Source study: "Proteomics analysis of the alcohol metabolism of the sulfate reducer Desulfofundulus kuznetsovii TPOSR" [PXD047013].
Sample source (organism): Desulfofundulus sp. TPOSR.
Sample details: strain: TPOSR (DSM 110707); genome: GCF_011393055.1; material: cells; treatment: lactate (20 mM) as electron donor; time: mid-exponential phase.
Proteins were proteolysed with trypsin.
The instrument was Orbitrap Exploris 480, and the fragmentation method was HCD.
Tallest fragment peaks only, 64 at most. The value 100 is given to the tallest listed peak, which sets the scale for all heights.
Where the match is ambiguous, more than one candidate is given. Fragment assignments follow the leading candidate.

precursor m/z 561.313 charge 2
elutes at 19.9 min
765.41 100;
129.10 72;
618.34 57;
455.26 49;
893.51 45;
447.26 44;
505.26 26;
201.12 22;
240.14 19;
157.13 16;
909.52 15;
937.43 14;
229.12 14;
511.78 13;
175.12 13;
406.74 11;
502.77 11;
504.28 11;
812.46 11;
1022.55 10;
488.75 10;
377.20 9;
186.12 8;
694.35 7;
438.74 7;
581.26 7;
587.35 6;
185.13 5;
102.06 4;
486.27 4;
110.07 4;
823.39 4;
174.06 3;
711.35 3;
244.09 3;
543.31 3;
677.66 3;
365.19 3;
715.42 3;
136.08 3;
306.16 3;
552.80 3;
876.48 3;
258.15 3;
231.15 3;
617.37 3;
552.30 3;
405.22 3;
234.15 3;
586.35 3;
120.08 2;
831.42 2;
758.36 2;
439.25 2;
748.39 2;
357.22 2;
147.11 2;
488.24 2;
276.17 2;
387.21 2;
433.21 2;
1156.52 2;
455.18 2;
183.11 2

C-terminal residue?
R = arginine.

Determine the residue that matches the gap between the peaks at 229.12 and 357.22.
Taking the difference yields 128.10, in agreement with lysine (K), residue mass 128.09.

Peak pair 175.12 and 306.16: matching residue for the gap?
Difference 131.04, in line with methionine (M) (residue mass 131.04).

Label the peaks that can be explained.
- 175.12: y1
- 306.16: y2
- 377.20: y3
- 505.26: y4
- 618.34: y5
- 765.41: y6
- 893.51: y7
- 447.26: y7++
- 1022.55: y8
- 511.78: y8++
- 229.12: b2
- 357.22: b3
- 504.28: b4
- 617.37: b5
- 748.39: y6-NH3
- 876.48: y7-NH3
- 438.74: y7-NH3++
- 502.77: y8-H2O++
- 486.27: b4-H2O
- 201.12: a2
- 552.30: p-H2O++
- 552.80: p-NH3++
- 276.17: int. KF
- 387.21: int. EKF-H2O
- 405.22: int. EKF
- 102.06: immonium E
- 120.08: immonium F

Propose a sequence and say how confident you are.
1) VEKFLQAMR, confident

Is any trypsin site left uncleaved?
It contains 1, located after K3.